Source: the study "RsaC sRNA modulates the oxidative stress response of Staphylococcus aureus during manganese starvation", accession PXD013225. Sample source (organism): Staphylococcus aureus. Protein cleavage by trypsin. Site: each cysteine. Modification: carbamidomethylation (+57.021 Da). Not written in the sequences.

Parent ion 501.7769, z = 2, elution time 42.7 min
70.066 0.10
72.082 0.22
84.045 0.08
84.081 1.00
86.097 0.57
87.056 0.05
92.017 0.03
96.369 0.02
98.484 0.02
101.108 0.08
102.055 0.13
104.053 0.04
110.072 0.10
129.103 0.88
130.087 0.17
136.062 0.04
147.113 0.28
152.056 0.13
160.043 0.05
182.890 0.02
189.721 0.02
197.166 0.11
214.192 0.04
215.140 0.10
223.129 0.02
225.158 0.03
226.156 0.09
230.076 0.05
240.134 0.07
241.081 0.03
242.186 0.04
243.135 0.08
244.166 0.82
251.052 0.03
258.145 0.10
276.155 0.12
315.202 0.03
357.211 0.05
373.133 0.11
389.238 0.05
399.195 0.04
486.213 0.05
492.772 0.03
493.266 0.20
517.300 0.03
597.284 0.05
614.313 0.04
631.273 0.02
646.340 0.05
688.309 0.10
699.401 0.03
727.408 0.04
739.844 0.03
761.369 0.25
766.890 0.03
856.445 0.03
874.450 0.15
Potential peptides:
1) KIDEQIEK (prob. 0.99)
Modified residues: none
Chemical formula: C43H75N11O16
Share of listed intensity explained: 65%
Backbone bonds with an ion: 7 of 7
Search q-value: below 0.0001
Species: Staphylococcus aureus
Peak identities: {"y1+": 147.113, "y2+": 276.155, "y3+": 389.238, "y4+": 517.300, "y5+": 646.340, "y6+": 761.369, "y7+": 874.450, "b2+": 242.186, "b3+": 357.211, "b5+": 614.313, "b6+": 727.408, "b7+": 856.445, "y1-H2O+": 129.103, "y1-NH3+": 130.087, "y2-H2O+": 258.145, "b2-NH3+": 225.158, "b5-NH3+": 597.284, "a1+": 101.108, "a2+": 214.192, "a6+": 699.401, "parent-H2O++": 492.772, "parent-NH3++": 493.266, "int DEQ": 373.133, "immonium E-H2O": 84.045, "immonium K-NH3": 84.081, "immonium L/I": 86.097, "immonium E": 102.055}